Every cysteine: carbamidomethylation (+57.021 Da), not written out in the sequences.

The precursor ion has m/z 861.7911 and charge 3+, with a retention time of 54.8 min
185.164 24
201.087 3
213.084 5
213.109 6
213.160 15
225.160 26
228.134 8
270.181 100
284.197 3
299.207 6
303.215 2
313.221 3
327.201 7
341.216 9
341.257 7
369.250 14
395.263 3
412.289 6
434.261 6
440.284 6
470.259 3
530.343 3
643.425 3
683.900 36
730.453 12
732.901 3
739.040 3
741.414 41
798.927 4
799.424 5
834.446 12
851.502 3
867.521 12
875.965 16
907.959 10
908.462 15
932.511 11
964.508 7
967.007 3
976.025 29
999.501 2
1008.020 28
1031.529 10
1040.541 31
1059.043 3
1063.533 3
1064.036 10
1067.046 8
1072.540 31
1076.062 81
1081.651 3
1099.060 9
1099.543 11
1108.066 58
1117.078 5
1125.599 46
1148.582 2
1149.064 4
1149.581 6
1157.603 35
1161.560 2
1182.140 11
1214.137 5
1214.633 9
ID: GVIVAESIM(+15.99)ADDRETLHSLNIKR
Conf.: near certain, 99%
Chemical formula: C109H187N33O37S
Precursor mass error: +1.1 ppm
Explained intensity: 88%
Cleavages seen: 17 of 22
From protein: Vitellogenin domain-containing protein (DPMN_192633, A0A9D4BFA6)
Position in protein: 138-160
Protein's organism: Dreissena polymorpha
Neutral mass: 2582.351 Da
Order not shown by the fragments: G1-V2, R13-E14, T15-L16, N20-I21, K22-R23
Peak identities: 185.164: VI-CO internal, 201.087: AE internal, 213.160: VI internal, 228.134: LN internal, 270.181: b3, 284.197: IVA internal, 303.215: y2, 341.216: LNI internal, 341.257: a4, 369.250: b4, 412.289: a5, 434.261: y7^2, 440.284: b5, 530.343: y4, 643.425: y5, 683.900: y11^2, 730.453: y6, 732.901: y12-NH3^2, 741.414: y12^2, 798.927: y13^2, 799.424: y13^2 13C, 834.446: y14^2, 867.521: y7, 875.965: y15-CH4SO^2, 907.959: y15^2, 908.462: y15^2 13C, 932.511: y16-CH4SO^2, 964.508: y16^2, 976.025: y17-CH4SO^2, 999.501: y17-NH3^2, 1008.020: y17^2, 1040.541: y18-CH4SO^2, 1063.533: y18-H2O^2, 1064.036: y18-NH3^2, 1072.540: y18^2, 1076.062: y19-CH4SO^2, 1081.651: y9, 1099.060: y19-H2O^2, 1099.543: y19-NH3^2, 1108.066: y19^2, 1125.599: y20-CH4SO^2, 1148.582: y20-H2O^2, 1157.603: y20^2, 1182.140: y21-CH4SO^2, 1214.137: y21^2, 1214.633: y21^2 13C

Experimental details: The analysed material came from Dreissena polymorpha. The digestion used trypsin. Acquisition instrument: Q Exactive HF.